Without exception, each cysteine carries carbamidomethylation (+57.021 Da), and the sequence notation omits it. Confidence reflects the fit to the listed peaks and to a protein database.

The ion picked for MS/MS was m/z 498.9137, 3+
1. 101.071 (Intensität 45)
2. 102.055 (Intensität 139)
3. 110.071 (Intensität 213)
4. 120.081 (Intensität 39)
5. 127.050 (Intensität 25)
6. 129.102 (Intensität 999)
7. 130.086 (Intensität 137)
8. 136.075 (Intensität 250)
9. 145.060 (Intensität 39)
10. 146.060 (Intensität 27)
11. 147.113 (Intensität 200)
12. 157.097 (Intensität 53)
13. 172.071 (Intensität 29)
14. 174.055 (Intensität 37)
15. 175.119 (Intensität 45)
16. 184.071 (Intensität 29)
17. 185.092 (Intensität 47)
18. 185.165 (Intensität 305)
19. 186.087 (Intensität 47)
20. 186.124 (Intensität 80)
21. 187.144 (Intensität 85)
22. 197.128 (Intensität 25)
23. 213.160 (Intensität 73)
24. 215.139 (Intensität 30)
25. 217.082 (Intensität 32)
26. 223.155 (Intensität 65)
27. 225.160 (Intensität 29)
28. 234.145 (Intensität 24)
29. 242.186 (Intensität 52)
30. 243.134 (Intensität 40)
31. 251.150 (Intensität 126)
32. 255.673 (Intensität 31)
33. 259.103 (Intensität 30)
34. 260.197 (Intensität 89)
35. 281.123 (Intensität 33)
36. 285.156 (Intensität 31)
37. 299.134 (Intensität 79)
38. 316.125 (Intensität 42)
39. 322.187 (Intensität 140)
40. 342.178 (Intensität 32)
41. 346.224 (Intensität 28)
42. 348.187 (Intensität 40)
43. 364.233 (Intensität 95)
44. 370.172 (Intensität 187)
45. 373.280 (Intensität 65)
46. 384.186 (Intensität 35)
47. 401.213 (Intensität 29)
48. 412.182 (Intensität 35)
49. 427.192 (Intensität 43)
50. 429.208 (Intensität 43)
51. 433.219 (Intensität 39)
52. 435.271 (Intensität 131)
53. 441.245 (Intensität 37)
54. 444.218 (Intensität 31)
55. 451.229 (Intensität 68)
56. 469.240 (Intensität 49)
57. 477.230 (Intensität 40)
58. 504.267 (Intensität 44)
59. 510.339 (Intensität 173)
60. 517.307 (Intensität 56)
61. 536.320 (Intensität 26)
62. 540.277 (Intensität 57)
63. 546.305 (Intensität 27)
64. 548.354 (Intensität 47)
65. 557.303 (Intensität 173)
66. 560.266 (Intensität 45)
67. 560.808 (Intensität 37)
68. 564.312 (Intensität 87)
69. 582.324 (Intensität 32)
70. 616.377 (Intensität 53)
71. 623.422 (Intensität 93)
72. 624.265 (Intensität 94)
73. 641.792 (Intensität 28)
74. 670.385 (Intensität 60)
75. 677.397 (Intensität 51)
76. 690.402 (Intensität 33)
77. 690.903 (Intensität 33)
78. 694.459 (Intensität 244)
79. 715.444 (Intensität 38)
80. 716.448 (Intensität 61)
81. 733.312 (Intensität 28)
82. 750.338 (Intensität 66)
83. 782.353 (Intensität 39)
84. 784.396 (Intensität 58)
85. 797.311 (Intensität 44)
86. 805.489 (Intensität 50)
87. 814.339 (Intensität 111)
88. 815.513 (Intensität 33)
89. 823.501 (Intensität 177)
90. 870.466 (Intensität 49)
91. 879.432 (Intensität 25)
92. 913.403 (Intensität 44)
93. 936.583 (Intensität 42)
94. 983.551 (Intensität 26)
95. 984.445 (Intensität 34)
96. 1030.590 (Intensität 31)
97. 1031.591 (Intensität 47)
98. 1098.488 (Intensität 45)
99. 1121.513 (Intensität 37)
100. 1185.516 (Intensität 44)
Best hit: VLPSNAVW[Trp->Kynurenin]M[Oxidation]ENSK
Confidence: 90%
Intensity explained: 35% | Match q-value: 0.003 | From protein: Acyl-coenzyme A thioesterase 9, mitochondrial (ACOT9, Q9Y305) | Order taken from the database: V1-L2
Interpreted peaks: Imm-E 102.055, y1-H2O 129.102, y1-NH3 130.086, y1 147.113, a2 185.165, b2 213.160, y2 234.145, y3 348.187, y4 477.230, y5-CH4SO 560.266, b6-H2O 564.312, b6 582.324, y5 624.265, y11²⁺ 641.792, y6-CH4SO 750.338, y6-NH3 797.311, y6 814.339, y7 913.403, y8 984.445, y9 1098.488, y10 1185.516

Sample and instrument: The sample originates from Homo sapiens. Conditions of this sample: material: right atrium biopsy; clinical group: mitral valve regurgitation; fraction: 1. Protein digestion was performed with trypsin. Acquired on Q Exactive with HCD.